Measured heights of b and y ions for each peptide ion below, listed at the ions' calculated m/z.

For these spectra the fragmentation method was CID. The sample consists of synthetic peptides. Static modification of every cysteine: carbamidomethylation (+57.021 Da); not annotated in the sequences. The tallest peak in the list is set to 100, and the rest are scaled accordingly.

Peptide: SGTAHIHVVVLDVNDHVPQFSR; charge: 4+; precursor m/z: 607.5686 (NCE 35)
175.119|1 [y1]
205.113|1 [y3^2]
235.454|1 [b7^3]
246.108|1 [b3]
262.151|1 [y2]
268.477|1 [b8^3]
269.143|1 [y4^2]
284.148|1 [b6^2]
290.824|1 [y7^3]
317.669|4 [y5^2]
329.167|3 [y8^3]
334.522|2 [b10^3]
352.677|13 [b7^2]
367.181|4 [y9^3]
367.203|4 [y6^2]
372.217|1 [b11^3]
402.212|39 [b8^2]
409.219|3 [y3]
435.733|7 [y7^2]
438.546|5 [y11^3]
443.582|5 [b13^3]
451.746|52 [b9^2]
454.204|3 [b5]
476.241|5 [y12^3]
481.597|2 [b14^3]
493.246|5 [y8^2]
501.280|29 [b10^2]
509.263|2 [y13^3]
519.939|4 [b15^3]
537.278|3 [y4]
542.286|6 [y14^3]
550.268|14 [y9^2]
557.822|16 [b11^2]
565.625|50 [b16^3]
567.289|24 [b6]
575.309|9 [y15^3]
598.648|83 [b17^3]
599.802|35 [y10^2]
615.336|10 [b12^2]
620.995|5 [y16^3]
630.999|1 [b18^3]
634.331|75 [y5]
657.315|41 [y11^2]
658.690|16 [y17^3]
664.870|4 [b13^2]
673.685|1 [b19^3]
704.347|39 [b7]
704.376|39 [y18^3]
713.857|61 [y12^2]
721.891|3 [b14^2]
733.399|10 [y6]
761.738|23 [y20^3]
763.392|100 [y13^2]
779.405|11 [b15^2]
780.745|11 [y21^3]
803.416|12 [b8]
812.926|56 [y14^2]
847.934|10 [b16^2]
862.460|14 [y15^2]
870.458|1 [y7]
897.468|4 [b17^2]
902.484|5 [b9]
930.989|2 [y16^2]
945.995|1 [b18^2]
985.485|1 [y8]
987.531|2 [y17^2]
1001.553|5 [b10]
1010.024|1 [b19^2]
1083.558|1 [b20^2]
1091.579|1 [y19^2]
1099.528|1 [y9]
1114.637|1 [b11]
1170.614|1 [y21^2]
1198.596|1 [y10]
1229.664|1 [b12]
1328.732|1 [b13]
1442.775|1 [b14]
1557.802|1 [b15]

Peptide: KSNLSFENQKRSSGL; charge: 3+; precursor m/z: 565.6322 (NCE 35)
189.123|1 [y2]
216.134|1 [b2]
222.134|1 [b4^2]
260.148|1 [y5^2]
276.155|1 [y3]
324.195|1 [y6^2]
330.177|1 [b3]
339.184|1 [b6^2]
363.187|1 [y4]
388.225|1 [y7^2]
403.706|1 [b7^2]
443.261|1 [b4]
445.246|10 [y8^2]
460.727|1 [b8^2]
509.767|2 [y9^2]
519.289|5 [y5]
530.293|1 [b5]
583.302|3 [y10^2]
626.818|14 [y11^2]
647.383|4 [y6]
666.855|1 [b11^2]
677.362|1 [b6]
683.360|8 [y12^2]
710.371|1 [b12^2]
740.381|24 [y13^2]
753.887|1 [b13^2]
775.442|13 [y7]
782.397|3 [b14^2]
783.897|100 [y14^2]
806.404|3 [b7]
889.485|2 [y8]
920.447|1 [b8]
1018.528|1 [y9]
1048.506|1 [b9]
1165.596|1 [y10]
1176.601|1 [b10]
1252.628|1 [y11]
1365.712|1 [y12]
1419.734|1 [b12]

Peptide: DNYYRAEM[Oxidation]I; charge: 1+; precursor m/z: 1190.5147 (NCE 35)
393.140|1 [b3]
479.217|1 [y4]
556.204|1 [b4]
635.318|1 [y5]
712.305|8 [b5]
783.342|5 [b6]
798.381|1 [y6]
912.385|44 [b7]
961.445|2 [y7]
1059.420|6 [b8]
1075.488|100 [y8]

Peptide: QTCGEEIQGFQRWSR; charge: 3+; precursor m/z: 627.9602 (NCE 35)
175.119|1 [y1]
230.114|2 [b2]
262.151|1 [y2]
302.669|2 [y4^2]
366.699|7 [y5^2]
390.144|1 [b3]
440.233|3 [y6^2]
447.166|1 [b4]
448.230|2 [y3]
468.744|27 [y7^2]
532.773|28 [y8^2]
576.208|1 [b5]
589.315|51 [y9^2]
604.331|2 [y4]
653.836|96 [y10^2]
705.251|1 [b6]
717.825|2 [b12^2]
718.357|12 [y11^2]
732.390|1 [y5]
746.868|100 [y12^2]
818.335|5 [b7]
826.884|56 [y13^2]
854.381|1 [b14^2]
877.407|3 [y14^2]
936.480|1 [y7]
946.393|1 [b8]
1003.415|1 [b9]
1064.538|1 [y8]

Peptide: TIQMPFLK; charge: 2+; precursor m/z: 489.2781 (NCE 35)
147.113|1 [y1]
215.139|27 [b2]
252.663|1 [y4^2]
260.197|1 [y2]
343.198|9 [b3]
382.212|22 [y6^2]
407.265|1 [y3]
438.754|1 [y7^2]
474.238|4 [b4]
504.318|9 [y4]
571.291|1 [b5]
635.359|15 [y5]
718.359|1 [b6]
763.417|100 [y6]
831.443|4 [b7]
876.501|1 [y7]